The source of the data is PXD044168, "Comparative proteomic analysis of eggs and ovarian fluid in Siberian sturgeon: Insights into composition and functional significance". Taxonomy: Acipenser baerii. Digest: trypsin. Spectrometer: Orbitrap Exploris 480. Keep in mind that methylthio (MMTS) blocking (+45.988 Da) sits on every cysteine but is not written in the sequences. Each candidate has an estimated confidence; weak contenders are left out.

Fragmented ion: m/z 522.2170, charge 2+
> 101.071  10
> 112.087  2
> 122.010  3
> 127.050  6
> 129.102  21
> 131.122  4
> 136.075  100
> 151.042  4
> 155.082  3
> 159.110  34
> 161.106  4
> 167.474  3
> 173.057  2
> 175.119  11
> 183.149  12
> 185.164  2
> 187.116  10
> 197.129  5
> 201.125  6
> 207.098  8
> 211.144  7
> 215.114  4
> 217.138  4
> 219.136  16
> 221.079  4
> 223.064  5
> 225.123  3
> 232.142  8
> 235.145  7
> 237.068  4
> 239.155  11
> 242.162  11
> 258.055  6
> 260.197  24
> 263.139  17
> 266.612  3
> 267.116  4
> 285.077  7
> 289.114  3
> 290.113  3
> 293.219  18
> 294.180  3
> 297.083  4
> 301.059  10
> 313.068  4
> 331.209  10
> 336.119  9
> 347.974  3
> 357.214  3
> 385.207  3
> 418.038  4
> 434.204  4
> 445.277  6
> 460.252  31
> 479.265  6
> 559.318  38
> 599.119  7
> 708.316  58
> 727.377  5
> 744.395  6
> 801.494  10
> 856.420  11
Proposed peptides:
* GDYCVEVGR: almost certain
PTMs: only the fixed ones
Observed mass: 1042.419 Da
Residues the ladder does not order: G1-D2
Fragment ions: immonium R-NH3 112.087, immonium Y 136.075, b2 173.057, y1 175.119, y2-NH3 215.114, y2 232.142, internal-YC 313.068, y3 331.209, b3 336.119, internal-VEVG 385.207, y4 460.252, y5 559.318, y6 708.316